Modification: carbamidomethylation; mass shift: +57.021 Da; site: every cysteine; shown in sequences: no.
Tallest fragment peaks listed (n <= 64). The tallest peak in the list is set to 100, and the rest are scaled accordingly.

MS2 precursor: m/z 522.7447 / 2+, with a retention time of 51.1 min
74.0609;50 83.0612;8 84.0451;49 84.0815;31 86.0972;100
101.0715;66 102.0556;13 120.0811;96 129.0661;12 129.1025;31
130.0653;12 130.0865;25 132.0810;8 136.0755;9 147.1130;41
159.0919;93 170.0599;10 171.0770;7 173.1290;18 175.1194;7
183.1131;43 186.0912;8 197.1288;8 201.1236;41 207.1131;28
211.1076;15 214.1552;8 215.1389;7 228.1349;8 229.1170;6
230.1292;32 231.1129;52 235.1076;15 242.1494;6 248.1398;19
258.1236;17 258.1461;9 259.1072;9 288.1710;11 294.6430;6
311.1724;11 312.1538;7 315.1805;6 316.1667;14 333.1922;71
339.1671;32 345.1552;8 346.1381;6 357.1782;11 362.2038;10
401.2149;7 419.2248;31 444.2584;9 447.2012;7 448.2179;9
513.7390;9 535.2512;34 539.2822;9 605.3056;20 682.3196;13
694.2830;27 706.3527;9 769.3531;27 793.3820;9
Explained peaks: 147.1130: y1 +K, 333.1922: y2 +W, 448.2179: y3 +D, 535.2512: y4 +S, 682.3196: y5 +F, 769.3531: y6 +S, 129.1025: y1-H2O, 130.0865: y1-NH3, 315.1805: y2-H2O, 316.1667: y2-NH3, 258.1236: b2-H2O, 259.1072: b2-NH3, 345.1552: b3-H2O, 346.1381: b3-NH3, 694.2830: b6-H2O, 101.0715: a1, 248.1398: a2, 513.7390: p-H2O^2+, 207.1131: int. FS-CO, 235.1076: int. FS, 84.0451: Imm-Q-NH3, 84.0815: Imm-K-NH3, 120.0811: Imm-F, 159.0919: Imm-W
Assignment: QFSFSDWK
Confidence: 0.99
Not ruled out: n/a
PTMs: none; Monoisotopic mass: 1043.4712 Da; Error: +3.4 ppm; Explained intensity: 52%; Bonds covered: 6 of 7; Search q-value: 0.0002; Measured neutral mass: 1043.475 Da; Order taken from the database: Q1-F2
Probably mixed in: EVQLSLTSTWGSQK (3+), giving 229.1170: b2, 357.1782: b3, 362.2038: y3, 419.2248: y4, 605.3056: y5, 706.3527: y6, 793.3820: y7

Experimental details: The digestion used trypsin. Fragment ions were generated by HCD.